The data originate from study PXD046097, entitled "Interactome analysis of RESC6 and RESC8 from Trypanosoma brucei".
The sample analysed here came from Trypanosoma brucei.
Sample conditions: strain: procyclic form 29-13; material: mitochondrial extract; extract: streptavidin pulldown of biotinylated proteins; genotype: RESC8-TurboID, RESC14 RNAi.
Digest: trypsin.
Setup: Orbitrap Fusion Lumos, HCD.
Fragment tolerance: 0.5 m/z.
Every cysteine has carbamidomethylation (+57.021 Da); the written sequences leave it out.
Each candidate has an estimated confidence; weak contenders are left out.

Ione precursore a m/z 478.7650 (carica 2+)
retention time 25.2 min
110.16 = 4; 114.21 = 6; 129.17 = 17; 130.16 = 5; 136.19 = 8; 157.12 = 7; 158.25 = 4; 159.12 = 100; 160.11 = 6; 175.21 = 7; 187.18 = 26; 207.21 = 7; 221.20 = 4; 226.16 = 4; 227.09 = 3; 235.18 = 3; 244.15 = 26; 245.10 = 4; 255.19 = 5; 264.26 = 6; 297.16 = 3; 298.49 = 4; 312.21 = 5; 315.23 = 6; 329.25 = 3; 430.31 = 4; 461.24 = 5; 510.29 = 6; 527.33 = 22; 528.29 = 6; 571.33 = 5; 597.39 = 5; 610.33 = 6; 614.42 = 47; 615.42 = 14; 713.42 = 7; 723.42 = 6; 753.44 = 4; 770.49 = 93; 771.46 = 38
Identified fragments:
* 157.12 = y(1)-H2O
* 159.12 = a(2)
* 175.21 = y(1)
* 187.18 = b(2)
* 226.16 = b(3)-H2O
* 244.15 = b(3)
* 312.21 = y(3)-NH3
* 315.23 = a(4)
* 329.25 = y(3)
* 527.33 = y(5) or b(6)
* 597.39 = y(6)-NH3
* 610.33 = b(7)-H2O
* 614.42 = y(6)
* 615.42 = y(6) M+1
* 713.42 = y(7)
* 753.44 = y(8)-NH3
* 770.49 = y(8)
* 771.46 = y(8) M+1
ID: SVGVSPTGPR
Confidence in the match: near certain
Other candidates: none
Elemental formula: C40H69N13O14; Matched intensity: 77%; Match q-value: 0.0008; Organism: Trypanosoma brucei; Precursor neutral mass: 955.515 Da; Order not shown by the fragments: S1-V2, S5-T7, G8-P9